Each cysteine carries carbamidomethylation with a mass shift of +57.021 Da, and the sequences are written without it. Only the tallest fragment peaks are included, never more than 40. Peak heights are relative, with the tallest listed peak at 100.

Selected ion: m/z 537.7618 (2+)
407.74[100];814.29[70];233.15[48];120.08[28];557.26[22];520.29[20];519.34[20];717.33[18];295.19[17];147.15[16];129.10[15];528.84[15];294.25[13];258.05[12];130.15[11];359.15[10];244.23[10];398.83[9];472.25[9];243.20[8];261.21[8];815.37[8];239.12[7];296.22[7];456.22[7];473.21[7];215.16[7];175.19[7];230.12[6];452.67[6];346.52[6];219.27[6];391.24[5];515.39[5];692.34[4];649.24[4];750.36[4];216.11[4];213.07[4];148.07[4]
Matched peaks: 175.19 [y1 +R]; 456.22 [y4 +GHS]; 557.26 [y5 +T]; 717.33 [y6 +C]; 359.15 [y6(2+)]; 814.29 [y7 +P]; 407.74 [y7(2+)]; 261.21 [b2 +FI]; 398.83 [y7-H2O(2+)]; 243.20 [b2-H2O]; 233.15 [a2]; 528.84 [p-H2O(2+)]; 815.37 [y7 13C]
Best hit: FIPCTGHSR (99%)
PTMs: only the fixed ones
Elemental formula: C46H71N15O13S
Theoretical neutral mass: 1073.5076 Da
Precursor mass error: +1.3 ppm
Backbone bonds with an ion: 5 of 8
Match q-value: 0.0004
Observed mass: 1073.509 Da

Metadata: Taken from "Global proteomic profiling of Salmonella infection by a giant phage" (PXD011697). Sample species: Salmonella phage SPN3US. Protein cleavage by trypsin. The spectra were recorded on Orbitrap Fusion Lumos. MS2 resolution: low (0.5 m/z tolerance).